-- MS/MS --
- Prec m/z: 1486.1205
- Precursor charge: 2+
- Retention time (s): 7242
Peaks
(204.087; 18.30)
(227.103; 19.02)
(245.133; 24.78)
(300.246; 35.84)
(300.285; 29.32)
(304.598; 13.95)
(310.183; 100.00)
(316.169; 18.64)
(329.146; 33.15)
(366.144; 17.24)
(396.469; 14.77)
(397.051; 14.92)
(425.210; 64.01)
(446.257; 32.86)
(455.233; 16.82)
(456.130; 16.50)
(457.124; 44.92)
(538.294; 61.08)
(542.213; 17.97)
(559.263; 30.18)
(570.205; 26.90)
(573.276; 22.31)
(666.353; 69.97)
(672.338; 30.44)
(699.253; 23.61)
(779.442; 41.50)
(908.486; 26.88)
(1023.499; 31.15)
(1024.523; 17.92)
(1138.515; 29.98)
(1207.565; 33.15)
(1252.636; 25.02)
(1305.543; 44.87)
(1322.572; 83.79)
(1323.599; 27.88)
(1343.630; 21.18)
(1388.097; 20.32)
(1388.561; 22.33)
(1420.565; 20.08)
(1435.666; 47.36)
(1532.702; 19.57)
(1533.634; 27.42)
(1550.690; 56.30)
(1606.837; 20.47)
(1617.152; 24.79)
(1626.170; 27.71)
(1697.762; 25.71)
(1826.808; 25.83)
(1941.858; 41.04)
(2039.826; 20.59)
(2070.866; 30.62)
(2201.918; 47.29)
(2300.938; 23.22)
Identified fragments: 245.13 is b2+, 310.18 is y2+, 316.17 is b3+, 329.15 is int. AEQ, 425.21 is y3+, 538.29 is y4+, 573.28 is b5+, 666.35 is y5+, 672.34 is b6+, 779.44 is y6+, 908.49 is y7+, 1023.50 is y8+, 1138.52 is y9+, 1207.57 is y10-H3PO4+, 1305.54 is y10+, 1322.57 is y11-H3PO4+, 1420.57 is y11+, 1435.67 is y12-H3PO4+, 1533.63 is y12+, 1550.69 is y13-H3PO4+, 1697.76 is y14-H3PO4+, 1826.81 is y15-H3PO4+, 1941.86 is y16-H3PO4+, 2039.83 is y16+, 2070.87 is y17-H3PO4+, 2201.92 is y18-H3PO4+, 2300.94 is y19-H3PO4+
Best candidate: LMAEQVMEDEFDLDS(+79.97)DDELQIDER(+6.02) - 99%
Mods: phosphorylation on S15 and a heavy SILAC label on R24; Molecular formula: C113[13C]6H186N29O53PS2; Monoisotopic mass: 2970.2131 Da; Precursor error: +4.5 ppm; Backbone bonds with an ion: 16 of 23; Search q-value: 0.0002; Protein: Histone lysine demethylase PHF8 (PHF8, Q9UPP1); Residues: 637-660; Taxon: Homo sapiens; Measured neutral mass: 2970.226 Da; Stretches of unproven order: L1-M2, E4-Q5, M7-E8, D9-D12, E23-R24

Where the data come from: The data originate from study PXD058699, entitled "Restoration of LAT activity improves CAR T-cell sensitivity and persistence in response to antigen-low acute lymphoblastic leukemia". Sample origin: Homo sapiens. Experimental condition: strain: Jurkat (CD22BBz CAR clone) co-incubated with NALM6; material: cells; time: 15 min co-incubation; extract: phosphopeptides (TiO2 and Fe-NTA enrichment); fraction: high pH fraction 5. Enzyme used for proteolysis: trypsin. Acquired on Q Exactive HF-X with HCD.